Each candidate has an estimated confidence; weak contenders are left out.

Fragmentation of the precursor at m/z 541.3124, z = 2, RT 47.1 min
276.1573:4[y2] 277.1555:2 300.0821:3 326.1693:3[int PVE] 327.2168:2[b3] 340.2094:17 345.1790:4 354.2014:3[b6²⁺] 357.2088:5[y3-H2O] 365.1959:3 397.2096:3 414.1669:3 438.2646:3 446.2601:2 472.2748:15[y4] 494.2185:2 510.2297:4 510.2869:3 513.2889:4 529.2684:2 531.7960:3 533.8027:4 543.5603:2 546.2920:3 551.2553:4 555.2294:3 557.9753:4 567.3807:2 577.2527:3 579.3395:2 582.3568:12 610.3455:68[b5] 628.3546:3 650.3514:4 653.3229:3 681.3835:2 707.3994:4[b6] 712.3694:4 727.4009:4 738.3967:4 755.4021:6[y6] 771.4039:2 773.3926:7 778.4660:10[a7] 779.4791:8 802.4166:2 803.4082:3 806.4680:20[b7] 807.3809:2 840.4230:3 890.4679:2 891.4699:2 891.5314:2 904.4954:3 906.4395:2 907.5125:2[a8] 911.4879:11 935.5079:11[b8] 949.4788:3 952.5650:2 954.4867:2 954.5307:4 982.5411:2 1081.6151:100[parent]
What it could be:
#1 GRLPWPVEK | probable
Modifications: none
Chemical formula: C51H80N14O12
Theoretical neutral mass: 1080.6080 Da
Share of listed intensity explained: 58%
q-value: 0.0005
Source protein: Septal ring factor EnvC, activator of murein hydrolases AmiA and AmiB (SAMN05444388_101879, A0A1M5HIX9)
Species: Flavobacterium johnsoniae
Observed mass: 1080.610 Da

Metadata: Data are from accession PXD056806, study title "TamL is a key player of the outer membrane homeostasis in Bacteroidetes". In terms of species, the sample is from Flavobacterium johnsoniae. Sample details: medium: CYE medium. Protease for the digest: trypsin. Measured on timsTOF Pro.